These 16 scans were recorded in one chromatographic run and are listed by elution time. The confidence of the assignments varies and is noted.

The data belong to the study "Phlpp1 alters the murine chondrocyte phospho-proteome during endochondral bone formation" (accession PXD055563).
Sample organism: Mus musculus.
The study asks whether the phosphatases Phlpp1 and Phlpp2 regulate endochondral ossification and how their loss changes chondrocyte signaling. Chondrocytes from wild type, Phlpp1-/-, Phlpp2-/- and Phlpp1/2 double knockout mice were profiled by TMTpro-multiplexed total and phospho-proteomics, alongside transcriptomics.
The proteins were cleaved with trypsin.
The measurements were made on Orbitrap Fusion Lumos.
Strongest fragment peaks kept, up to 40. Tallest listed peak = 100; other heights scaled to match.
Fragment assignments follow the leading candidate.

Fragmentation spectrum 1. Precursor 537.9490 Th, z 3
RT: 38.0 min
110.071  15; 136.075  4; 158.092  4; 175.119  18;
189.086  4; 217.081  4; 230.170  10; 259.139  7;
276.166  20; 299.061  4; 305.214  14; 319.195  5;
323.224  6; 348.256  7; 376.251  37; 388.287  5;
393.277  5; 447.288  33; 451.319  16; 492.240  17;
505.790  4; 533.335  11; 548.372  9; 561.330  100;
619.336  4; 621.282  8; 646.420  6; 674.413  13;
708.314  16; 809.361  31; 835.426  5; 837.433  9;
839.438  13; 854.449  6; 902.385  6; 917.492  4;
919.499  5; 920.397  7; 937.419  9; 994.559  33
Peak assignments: 175.119 = y1 +R | 276.166 = y2 +T | 492.240 = y4 +SE | 621.282 = y5 +E | 708.314 = y6 +S | 809.361 = y7 +T | 937.419 = y8 +Q | 376.251 = b1 +[TMTpro]-A | 447.288 = b2 +A | 561.330 = b3 +N | 674.413 = b4 +I | 158.092 = y1-NH3 | 259.139 = y2-NH3 | 920.397 = y8-NH3 | 348.256 = a1 | 533.335 = a3 | 646.420 = a4 | 189.086 = internal TS | 217.081 = internal SE | 305.214 = cleaved tag
Candidates:
1) [TMTpro]-AANIQTSESETR as its M+1 isotope, 99%
Modified residues: a TMTpro tag on the N-terminus; Molecular formula: C59[13C]7H112N18[15N]2O26; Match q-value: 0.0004; Protein: Pleckstrin homology domain-containing family H member 2 (Plekhh2, Q8C115); Neutral mass: 1610.825 Da (M+1 peak); Order not fixed by the main ion series: S9-E10

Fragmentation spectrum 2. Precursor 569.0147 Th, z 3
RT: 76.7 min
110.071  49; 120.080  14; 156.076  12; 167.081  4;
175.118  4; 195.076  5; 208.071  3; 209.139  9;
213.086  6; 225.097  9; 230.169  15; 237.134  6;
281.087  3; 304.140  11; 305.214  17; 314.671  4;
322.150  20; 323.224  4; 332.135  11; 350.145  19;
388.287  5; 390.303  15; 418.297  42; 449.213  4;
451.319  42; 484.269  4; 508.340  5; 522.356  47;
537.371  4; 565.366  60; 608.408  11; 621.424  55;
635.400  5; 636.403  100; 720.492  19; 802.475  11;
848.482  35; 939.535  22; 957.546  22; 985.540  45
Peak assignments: 451.319 = y1 +K[TMTpro] | 522.356 = y2 +A | 621.424 = y3 +V | 720.492 = y4 +V | 418.297 = b1 +[TMTpro]-I | 565.366 = b2 +F | 636.403 = b3 +A | 848.482 = b5 +PN[Deamidated] | 985.540 = b6 +H | 484.269 = b6-H2O++ | 390.303 = a1 | 537.371 = a2 | 608.408 = a3 | 957.546 = a6 | 209.139 = internal HV-CO | 213.086 = internal PN[Deamidated] | 237.134 = internal HV | 350.145 = internal PN[Deamidated]H | 449.213 = internal PN[Deamidated]HV | 110.071 = H immonium | 120.080 = F immonium | 305.214 = cleaved tag
Candidates:
1) [TMTpro]-IFAPN[Deamidated]HVVAK[TMTpro], 98%
Modified residues: a TMTpro tag on the N-terminus, deamidation on N5 and a TMTpro tag on K10; Molecular formula: C68[13C]14H131N15[15N]4O19; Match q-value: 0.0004; Protein: Large ribosomal subunit protein eL20 (Rpl18a, P62717); Neutral mass: 1704.022 Da; Order not fixed by the main ion series: P4-N5

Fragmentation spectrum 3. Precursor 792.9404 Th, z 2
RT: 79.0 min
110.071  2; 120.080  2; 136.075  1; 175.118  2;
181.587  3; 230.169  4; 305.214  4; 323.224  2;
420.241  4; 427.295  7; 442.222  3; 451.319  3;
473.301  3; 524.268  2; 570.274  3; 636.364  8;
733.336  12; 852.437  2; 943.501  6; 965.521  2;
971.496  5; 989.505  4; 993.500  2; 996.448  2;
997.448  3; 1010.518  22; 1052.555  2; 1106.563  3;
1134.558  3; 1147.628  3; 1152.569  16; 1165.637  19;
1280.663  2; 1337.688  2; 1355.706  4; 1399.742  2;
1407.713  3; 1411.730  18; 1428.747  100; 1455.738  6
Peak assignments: 451.319 = y1 +K[TMTpro] | 852.437 = y4 +SE[Cation:Na]Y | 965.521 = y5 +L | 1052.555 = y6 +S | 1165.637 = y7 +I | 420.241 = b1 +[TMTpro]-D | 971.496 = b6 | 1134.558 = b7 +Y | 1147.628 = y7-H2O | 943.501 = a6 | 1106.563 = a7 | 136.075 = Y immonium | 305.214 = cleaved tag
Candidates:
1) [TMTpro]-DISLSEYK[TMTpro] plus a sodium ion in place of a proton (+21.982 Da), site not determined, 40%
Neutral mass: 1583.866 Da

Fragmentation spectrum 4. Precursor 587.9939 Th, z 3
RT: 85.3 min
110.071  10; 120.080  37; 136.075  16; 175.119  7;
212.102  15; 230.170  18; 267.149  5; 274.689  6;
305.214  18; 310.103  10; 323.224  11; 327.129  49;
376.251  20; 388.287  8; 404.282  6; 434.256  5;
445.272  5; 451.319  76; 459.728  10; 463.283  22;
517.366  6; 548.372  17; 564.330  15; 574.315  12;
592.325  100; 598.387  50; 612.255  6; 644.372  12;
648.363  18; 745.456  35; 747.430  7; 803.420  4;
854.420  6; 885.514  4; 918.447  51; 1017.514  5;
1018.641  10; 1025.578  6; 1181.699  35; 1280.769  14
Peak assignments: 451.319 = y1 +K[TMTpro] | 598.387 = y2 +F | 745.456 = y3 +F | 376.251 = b1 +[TMTpro]-A | 463.283 = b2 +S | 592.325 = b3 +E | 803.420 = b5 +PN | 918.447 = b6 +D | 1017.514 = b7 +V | 445.272 = b2-H2O | 574.315 = b3-H2O | 564.330 = a3 | 212.102 = internal PN | 327.129 = internal PND | 120.080 = F immonium | 305.214 = cleaved tag
Candidates:
1) [TMTpro]-ASEPNDVFFK[TMTpro], 99%
Modified residues: a TMTpro tag on the N-terminus and a TMTpro tag on K10; Molecular formula: C69[13C]14H126N14[15N]4O23; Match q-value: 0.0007; Protein: Collagen alpha-3(VI) chain (Col6a3, E9PWQ3); Neutral mass: 1760.960 Da; Order not fixed by the main ion series: P4-N5

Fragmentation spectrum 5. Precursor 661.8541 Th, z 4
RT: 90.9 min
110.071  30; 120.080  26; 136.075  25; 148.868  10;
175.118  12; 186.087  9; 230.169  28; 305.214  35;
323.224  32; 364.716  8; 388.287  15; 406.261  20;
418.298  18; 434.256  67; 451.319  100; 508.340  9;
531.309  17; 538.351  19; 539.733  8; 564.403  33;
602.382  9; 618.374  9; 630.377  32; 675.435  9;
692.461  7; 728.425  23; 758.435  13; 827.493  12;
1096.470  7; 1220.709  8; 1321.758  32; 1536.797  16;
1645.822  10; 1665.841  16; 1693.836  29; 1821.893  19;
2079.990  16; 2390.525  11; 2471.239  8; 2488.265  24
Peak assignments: 451.319 = y1 +K[TMTpro] | 564.403 = y2 +L | 692.461 = y3 +Q | 1645.822 = y11 | 434.256 = b1 +[TMTpro]-E | 531.309 = b2 +P | 630.377 = b3 +V | 758.435 = b4 +Q | 1693.836 = b12 | 1821.893 = b13 +Q | 675.435 = y3-NH3 | 406.261 = a1 | 602.382 = a3 | 1665.841 = a12 | 305.214 = cleaved tag
Candidates:
1) [TMTpro]-EPVQQLTQAQVEQMQLK[TMTpro] plus a calcium ion in place of two protons (+37.947 Da), site not determined, 90%
Protein: Spermidine synthase (Srm, Q64674); Neutral mass: 2643.387 Da

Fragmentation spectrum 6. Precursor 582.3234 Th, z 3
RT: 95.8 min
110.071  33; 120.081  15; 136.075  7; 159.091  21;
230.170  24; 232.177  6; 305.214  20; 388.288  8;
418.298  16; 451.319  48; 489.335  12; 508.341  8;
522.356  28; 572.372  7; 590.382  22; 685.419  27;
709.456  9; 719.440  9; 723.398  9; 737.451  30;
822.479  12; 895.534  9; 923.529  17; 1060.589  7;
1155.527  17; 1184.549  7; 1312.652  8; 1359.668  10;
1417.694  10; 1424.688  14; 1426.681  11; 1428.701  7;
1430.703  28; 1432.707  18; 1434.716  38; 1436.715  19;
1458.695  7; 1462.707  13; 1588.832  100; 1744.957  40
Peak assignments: no ion series assigned
Candidates: unidentified
Neutral mass: 1743.948 Da

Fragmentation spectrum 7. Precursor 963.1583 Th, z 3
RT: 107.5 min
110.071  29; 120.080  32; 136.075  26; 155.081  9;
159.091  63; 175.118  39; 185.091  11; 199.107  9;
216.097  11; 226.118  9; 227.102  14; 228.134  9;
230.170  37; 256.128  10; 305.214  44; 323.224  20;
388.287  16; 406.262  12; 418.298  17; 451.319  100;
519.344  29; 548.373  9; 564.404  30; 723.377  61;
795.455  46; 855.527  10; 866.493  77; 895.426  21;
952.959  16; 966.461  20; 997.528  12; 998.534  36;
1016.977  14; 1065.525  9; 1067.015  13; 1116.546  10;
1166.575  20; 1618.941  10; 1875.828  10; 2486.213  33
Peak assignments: 451.319 = y1 +K[TMTpro] | 564.404 = y2 +L | 855.527 = y4 +YQ | 406.262 = b1 +[TMTpro]-T | 519.344 = b2 +L | 795.455 = b4 +FE | 866.493 = b5 +A | 997.528 = b6 +M | 120.080 = F immonium | 136.075 = Y immonium | 305.214 = cleaved tag | 998.534 = b6 isotope
Candidates:
1) [TMTpro]-TLFEAMPEESNDFSQYQLK[TMTpro] as its M+2 isotope, 90%
Modified residues: a TMTpro tag on the N-terminus and a TMTpro tag on K19; Molecular formula: C117[13C]14H199N25[15N]4O41S; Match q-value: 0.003; Protein: DNA excision repair protein ERCC-5 (Ercc5, P35689); Neutral mass: 2886.453 Da (M+2 peak); Order not fixed by the main ion series: F3-E4, P7-Q15, Y16-Q17

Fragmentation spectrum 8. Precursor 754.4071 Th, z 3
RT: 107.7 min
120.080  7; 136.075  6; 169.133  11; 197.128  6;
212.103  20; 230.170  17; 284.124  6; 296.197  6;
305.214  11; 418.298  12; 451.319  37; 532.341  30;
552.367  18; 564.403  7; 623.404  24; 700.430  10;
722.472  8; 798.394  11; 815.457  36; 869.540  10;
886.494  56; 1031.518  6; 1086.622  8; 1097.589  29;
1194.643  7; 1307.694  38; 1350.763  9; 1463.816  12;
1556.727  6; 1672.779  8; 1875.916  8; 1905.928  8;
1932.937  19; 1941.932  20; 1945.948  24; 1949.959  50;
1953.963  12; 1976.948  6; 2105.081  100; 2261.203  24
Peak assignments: no ion series assigned
Candidates: unidentified
Neutral mass: 2260.199 Da

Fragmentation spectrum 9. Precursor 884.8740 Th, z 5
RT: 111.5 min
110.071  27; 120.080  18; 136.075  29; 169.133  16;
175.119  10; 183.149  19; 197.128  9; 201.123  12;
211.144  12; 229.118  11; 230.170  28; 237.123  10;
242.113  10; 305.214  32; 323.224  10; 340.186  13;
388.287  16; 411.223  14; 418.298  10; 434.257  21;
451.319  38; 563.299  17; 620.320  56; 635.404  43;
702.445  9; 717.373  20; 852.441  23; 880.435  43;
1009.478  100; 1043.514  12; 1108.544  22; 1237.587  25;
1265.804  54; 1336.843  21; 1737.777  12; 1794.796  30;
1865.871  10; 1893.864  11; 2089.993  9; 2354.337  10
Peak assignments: 451.319 = y1 +K[TMTpro] | 635.404 = y3 +PS | 1265.804 = y6 +PTK[TMTpro] | 1336.843 = y7 +A | 434.257 = b1 +[TMTpro]-E | 563.299 = b2 +E | 620.320 = b3 +G | 717.373 = b4 +P | 880.435 = b5 +Y | 1009.478 = b6 +E | 1108.544 = b7 +V | 1237.587 = b8 +E | 1737.777 = b12 | 1794.796 = b13 +G | 1893.864 = b14 +V | 2089.993 = b16 +PV | 852.441 = a5 | 1865.871 = a14 | 169.133 = internal VP-CO | 183.149 = internal PL-CO | 197.128 = internal VP | 201.123 = internal VT | 211.144 = internal PL | 229.118 = internal EV | 242.113 = internal PGS | 340.186 = internal PLE | 411.223 = internal PLEA | 702.445 = internal APTK[TMTpro] | 120.080 = F immonium | 136.075 = Y immonium | 305.214 = cleaved tag
Candidates:
1) [TMTpro]-EEGPYEVEVTYDGVPVPGSPFPLEAVAPTK[TMTpro]PSK[TMTpro], carrying a sodium ion in place of a proton (+21.982 Da) at an undetermined site, 90%
Protein: Filamin-A (Flna, Q8BTM8); Neutral mass: 4419.334 Da

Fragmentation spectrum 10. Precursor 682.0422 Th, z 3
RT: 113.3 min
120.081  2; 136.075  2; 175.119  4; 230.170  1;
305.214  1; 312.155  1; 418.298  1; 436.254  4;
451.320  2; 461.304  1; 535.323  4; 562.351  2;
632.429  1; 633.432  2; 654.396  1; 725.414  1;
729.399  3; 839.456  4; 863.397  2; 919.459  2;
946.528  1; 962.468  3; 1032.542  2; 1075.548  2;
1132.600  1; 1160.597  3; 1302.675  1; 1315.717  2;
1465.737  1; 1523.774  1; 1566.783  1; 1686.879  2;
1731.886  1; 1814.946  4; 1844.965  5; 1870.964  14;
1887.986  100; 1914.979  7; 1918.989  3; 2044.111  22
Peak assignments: 175.119 = y1 +R | 729.399 = y6 | 461.304 = b2 +[TMTpro]-GV | 562.351 = b3 +T | 725.414 = b4 +Y | 839.456 = b5 +N | 1315.717 = b9 | 863.397 = y7-NH3 | 962.468 = y8-NH3 | 1075.548 = y9-NH3 | 1302.675 = y11-NH3 | 1465.737 = y12-NH3 | 1566.783 = y13-NH3 | 2044.111 = precursor | 136.075 = Y immonium | 305.214 = cleaved tag
Candidates:
1) [TMTpro]-GVTYNIIVEALQNQR with a sodium ion in place of a proton (+21.982 Da) (unlocalised), 40%
Neutral mass: 2043.105 Da

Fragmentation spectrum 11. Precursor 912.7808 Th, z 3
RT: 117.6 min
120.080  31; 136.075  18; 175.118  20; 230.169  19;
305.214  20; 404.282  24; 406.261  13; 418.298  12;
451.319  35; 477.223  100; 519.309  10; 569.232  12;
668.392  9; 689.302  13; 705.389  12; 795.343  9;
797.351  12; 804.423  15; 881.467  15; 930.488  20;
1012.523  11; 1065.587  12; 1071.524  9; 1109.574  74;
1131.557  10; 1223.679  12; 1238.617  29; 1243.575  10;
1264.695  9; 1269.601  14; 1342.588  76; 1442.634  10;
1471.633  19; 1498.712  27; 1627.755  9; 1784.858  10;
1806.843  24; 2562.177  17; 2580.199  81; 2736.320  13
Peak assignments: 175.118 = y1 +R | 477.223 = y4 +MGN | 689.302 = y6 +PD | 1012.523 = y9 +PIL | 1109.574 = y10 +P | 1238.617 = y11 +E | 1806.843 = y16 | 406.261 = b1 +[TMTpro]-T | 668.392 = b3 +VY | 930.488 = b5 +FD | 1498.712 = b10 | 1627.755 = b11 +E | 2736.320 = precursor | 120.080 = F immonium | 136.075 = Y immonium | 305.214 = cleaved tag
Candidates:
1) [TMTpro]-TVYFDFQVGDEPPILPDMGNR + a sodium ion in place of a proton (+21.982 Da) (site open), 40%
Neutral mass: 2735.321 Da

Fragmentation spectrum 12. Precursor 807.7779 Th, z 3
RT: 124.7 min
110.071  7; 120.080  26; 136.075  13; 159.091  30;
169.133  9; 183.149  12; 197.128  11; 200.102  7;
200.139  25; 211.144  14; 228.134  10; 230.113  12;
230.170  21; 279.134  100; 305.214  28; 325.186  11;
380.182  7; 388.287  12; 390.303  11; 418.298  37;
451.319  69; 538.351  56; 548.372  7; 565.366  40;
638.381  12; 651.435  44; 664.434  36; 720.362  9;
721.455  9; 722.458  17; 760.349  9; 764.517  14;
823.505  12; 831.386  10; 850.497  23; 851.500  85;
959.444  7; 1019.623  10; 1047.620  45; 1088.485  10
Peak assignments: 451.319 = y1 +K[TMTpro] | 538.351 = y2 +S | 651.435 = y3 +L | 764.517 = y4 +I | 228.134 = b2 +NL | 325.186 = b3 +P | 200.139 = a2 | 120.080 = F immonium | 305.214 = cleaved tag
Candidates:
1) NLPLFSEGEAQELTQILSK[TMTpro], 90%
Modified residues: a TMTpro tag on K19; Molecular formula: C102[13C]7H178N24[15N]2O35; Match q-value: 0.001; Protein: Synaptosomal-associated protein 47 (Snap47, Q8R570); Neutral mass: 2420.312 Da; Order not fixed by the main ion series: N1-L2, L4-Q15

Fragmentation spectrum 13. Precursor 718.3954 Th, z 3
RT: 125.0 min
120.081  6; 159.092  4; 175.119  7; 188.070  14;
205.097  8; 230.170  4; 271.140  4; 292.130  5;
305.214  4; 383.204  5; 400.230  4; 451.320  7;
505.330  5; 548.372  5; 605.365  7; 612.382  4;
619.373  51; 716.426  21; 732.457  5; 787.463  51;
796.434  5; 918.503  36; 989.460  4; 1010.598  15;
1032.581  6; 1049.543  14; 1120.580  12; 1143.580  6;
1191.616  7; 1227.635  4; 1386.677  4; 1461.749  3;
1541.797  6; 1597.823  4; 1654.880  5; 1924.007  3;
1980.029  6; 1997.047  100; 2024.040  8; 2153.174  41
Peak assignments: 175.119 = y1 +R | 400.230 = y3 +PQ | 612.382 = y5 +LV | 1010.598 = y9 | 796.434 = b5 | 1143.580 = b8 +IPD[Cation:Na] | 1541.797 = b12 | 1654.880 = b13 +L | 383.204 = y3-NH3 | 1227.635 = y11-NH3 | 2153.174 = precursor | 120.081 = F immonium | 305.214 = cleaved tag
Candidates:
1) [TMTpro]-GMVFGIPDGVLELVPQR + a sodium ion in place of a proton (+21.982 Da) (site open), 40%
Neutral mass: 2152.164 Da

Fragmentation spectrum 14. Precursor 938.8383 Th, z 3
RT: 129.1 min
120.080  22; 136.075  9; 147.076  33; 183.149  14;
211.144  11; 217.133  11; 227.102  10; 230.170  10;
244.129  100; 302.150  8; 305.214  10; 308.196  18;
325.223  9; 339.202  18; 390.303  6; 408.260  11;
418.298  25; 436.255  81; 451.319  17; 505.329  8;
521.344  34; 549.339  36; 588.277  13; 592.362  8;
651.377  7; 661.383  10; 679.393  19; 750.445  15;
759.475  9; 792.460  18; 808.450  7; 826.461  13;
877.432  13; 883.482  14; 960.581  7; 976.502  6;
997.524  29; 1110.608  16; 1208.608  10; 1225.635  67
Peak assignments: 147.076 = y1 +Q | 244.129 = y2 +P | 792.460 = y7 | 418.298 = b1 +[TMTpro]-L | 505.329 = b2 +S | 592.362 = b3 +S | 679.393 = b4 +S | 826.461 = b5 +F | 883.482 = b6 +G | 997.524 = b7 +N | 1110.608 = b8 +L | 1225.635 = b9 +D | 227.102 = y2-NH3 | 339.202 = y3-H2O | 661.383 = b4-H2O | 808.450 = b5-H2O | 1208.608 = b9-NH3 | 390.303 = a1 | 183.149 = internal PL-CO | 211.144 = internal PL | 302.150 = internal PFG | 308.196 = internal PLP | 436.255 = internal QPLP | 549.339 = internal PPLQI | 588.277 = internal PFGTGQ | 120.080 = F immonium | 305.214 = cleaved tag
Candidates:
1) [TMTpro]-LSSSFGNLDPFGTGQPLPPLQIPQ, 99%
Modified residues: a TMTpro tag on the N-terminus; Molecular formula: C123[13C]7H201N29[15N]2O38; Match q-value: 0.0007; Protein: Protein transport protein Sec31A (Sec31a, Q3UPL0); Neutral mass: 2813.493 Da; Order not fixed by the main ion series: P10-L17, P18-I22

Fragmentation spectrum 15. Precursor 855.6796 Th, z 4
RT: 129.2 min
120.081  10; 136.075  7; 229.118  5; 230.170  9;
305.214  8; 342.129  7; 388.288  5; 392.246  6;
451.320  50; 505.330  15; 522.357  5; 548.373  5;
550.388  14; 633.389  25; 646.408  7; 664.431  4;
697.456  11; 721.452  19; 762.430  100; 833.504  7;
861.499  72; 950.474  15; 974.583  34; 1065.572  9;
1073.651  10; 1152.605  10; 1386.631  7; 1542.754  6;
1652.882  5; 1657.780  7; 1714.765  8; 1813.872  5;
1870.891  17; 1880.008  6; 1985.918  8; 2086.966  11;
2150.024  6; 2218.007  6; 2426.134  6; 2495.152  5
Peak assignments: 451.320 = y1 +K[TMTpro] | 550.388 = y2 +V | 664.431 = y3 +N | 721.452 = y4 +G | 1657.780 = y11 | 1813.872 = y13 +GV | 1870.891 = y14 +G | 1985.918 = y15 +D | 2086.966 = y16 +T | 2218.007 = y17 +M | 392.246 = b1 +[TMTpro]-S | 505.330 = b2 +I | 633.389 = b3 +Q | 762.430 = b4 +E | 861.499 = b5 +V | 974.583 = b6 +L | 1073.651 = b7 +V | 2150.024 = b17 | 2426.134 = b19 +FE | 833.504 = a5 | 229.118 = internal EV | 120.081 = F immonium | 136.075 = Y immonium | 305.214 = cleaved tag
Candidates:
1) [TMTpro]-SIQEVLVEMTDGGVDYSFEC[Carbamidomethyl]IGNVK[TMTpro] plus a sodium ion in place of a proton (+21.982 Da), site not determined, 90%
Protein: Alcohol dehydrogenase class-3 (Adh5, P28474); Neutral mass: 3418.689 Da

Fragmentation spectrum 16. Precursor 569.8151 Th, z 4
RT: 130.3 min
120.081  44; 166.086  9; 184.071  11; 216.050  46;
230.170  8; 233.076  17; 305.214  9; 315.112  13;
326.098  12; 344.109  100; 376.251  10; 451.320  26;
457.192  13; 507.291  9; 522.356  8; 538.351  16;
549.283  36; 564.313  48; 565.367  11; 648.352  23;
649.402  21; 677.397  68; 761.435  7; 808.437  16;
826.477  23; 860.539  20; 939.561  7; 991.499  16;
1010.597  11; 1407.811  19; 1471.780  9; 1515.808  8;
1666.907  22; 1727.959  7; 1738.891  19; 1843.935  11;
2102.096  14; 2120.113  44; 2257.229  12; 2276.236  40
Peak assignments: 451.320 = y1 +K[TMTpro] | 538.351 = y2 +S | 1515.808 = y11 | 1727.959 = y13 +VL | 549.283 = b2 +[TMTpro]-ED | 648.352 = b3 +V | 761.435 = b4 +L | 1738.891 = b13 | 2276.236 = precursor | 305.214 = cleaved tag
Candidates:
1) [TMTpro]-EDVLTLLLPVMGDSK[TMTpro] plus a calcium ion in place of two protons (+37.947 Da), site not determined, 40%
Neutral mass: 2275.231 Da